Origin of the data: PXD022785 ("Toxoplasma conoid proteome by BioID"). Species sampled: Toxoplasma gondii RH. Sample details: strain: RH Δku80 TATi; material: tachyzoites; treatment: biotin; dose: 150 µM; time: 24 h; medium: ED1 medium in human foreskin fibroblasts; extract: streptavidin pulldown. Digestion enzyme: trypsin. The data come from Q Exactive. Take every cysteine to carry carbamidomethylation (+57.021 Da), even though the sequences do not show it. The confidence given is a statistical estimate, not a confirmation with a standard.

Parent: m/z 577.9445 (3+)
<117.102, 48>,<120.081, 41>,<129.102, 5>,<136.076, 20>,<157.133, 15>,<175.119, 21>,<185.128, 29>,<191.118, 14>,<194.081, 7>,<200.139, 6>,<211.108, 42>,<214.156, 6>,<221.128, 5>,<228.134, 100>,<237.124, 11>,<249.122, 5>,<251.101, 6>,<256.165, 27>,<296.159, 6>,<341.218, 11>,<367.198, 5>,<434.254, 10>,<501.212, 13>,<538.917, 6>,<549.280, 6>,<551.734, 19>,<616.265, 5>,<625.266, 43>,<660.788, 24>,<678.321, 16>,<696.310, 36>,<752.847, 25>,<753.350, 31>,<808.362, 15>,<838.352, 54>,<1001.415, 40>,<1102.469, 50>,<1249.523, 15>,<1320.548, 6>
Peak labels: F immonium (120.08); Y immonium (136.08); internal LA-CO (157.13); y1 (175.12); internal LA (185.13); a2 (200.14); b2-NH3 (211.11); internal FT-CO (221.13); b2 (228.13); internal FT (249.12); internal LAA (256.17); b3 (341.22); y3 (434.25); y7 2+ (501.21); y4 (549.28); y8 2+ (551.73); y9-H2O 2+ (616.27); y9 2+ (625.27); y10 2+ (660.79); y5 (678.32); y11 2+ (696.31); y12 2+ (752.85); y12 2+ iso1 (753.35); y13-NH3 2+ (808.36); y6 (838.35); y7 (1001.42); y8 (1102.47); y9 (1249.52)
Plausible peptides: {"VQLAAFTYCEDMKR": "99%"}
Mods: only the fixed ones; Monoisotopic mass: 1730.8120 Da; Precursor mass error: -0.2 ppm; Explained intensity: 86%; Bond coverage: 11 of 13; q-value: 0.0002; Protein: Uncharacterized protein (BN1205_062040, V4YRN2)